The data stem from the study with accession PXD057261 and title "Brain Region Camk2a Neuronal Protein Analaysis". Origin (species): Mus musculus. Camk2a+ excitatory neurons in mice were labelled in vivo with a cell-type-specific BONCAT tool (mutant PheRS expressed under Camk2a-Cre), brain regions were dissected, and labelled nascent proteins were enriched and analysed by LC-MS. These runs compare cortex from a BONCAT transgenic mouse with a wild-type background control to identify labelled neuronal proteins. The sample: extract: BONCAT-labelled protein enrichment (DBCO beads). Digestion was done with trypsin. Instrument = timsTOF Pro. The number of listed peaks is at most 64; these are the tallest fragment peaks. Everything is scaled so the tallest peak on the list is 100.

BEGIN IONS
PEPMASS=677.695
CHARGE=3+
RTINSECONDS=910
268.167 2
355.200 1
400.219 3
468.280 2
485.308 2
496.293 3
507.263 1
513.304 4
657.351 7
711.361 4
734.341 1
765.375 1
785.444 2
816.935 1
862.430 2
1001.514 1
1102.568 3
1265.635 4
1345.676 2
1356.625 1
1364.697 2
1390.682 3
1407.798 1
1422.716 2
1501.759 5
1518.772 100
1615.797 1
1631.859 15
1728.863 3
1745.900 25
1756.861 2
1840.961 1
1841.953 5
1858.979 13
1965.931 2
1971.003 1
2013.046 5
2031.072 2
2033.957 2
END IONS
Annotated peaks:
657.351,y_5
785.444,y_6
1001.514,y_8
1102.568,y_9
1265.635,y_10
1364.697,y_11
711.361,y_12^2
1518.772,y_13
1631.859,y_14
1745.900,y_15
1858.979,y_16
400.219,b_4
513.304,b_5
1501.759,y_13-NH3
1728.863,y_15-NH3
1840.961,y_16-H2O
1841.953,y_16-NH3
268.167,b_3-H2O
485.308,a_5
2031.072,p
355.200,int(EKP)
Best match: ATLNLPGVYTSEKPC(cam)RPK
Confidence: 99%
PTMs: carbamidomethylation on C15 | Calculated mass: 2030.0619 Da | Share of listed intensity explained: 85% | Bonds covered: 11 of 17 | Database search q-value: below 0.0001 | Source protein: Cytoplasmic phosphatidylinositol transfer protein 1 (Pitpnc1, Q8K4R4) | Protein positions: 313-330 | Taxon: Mus musculus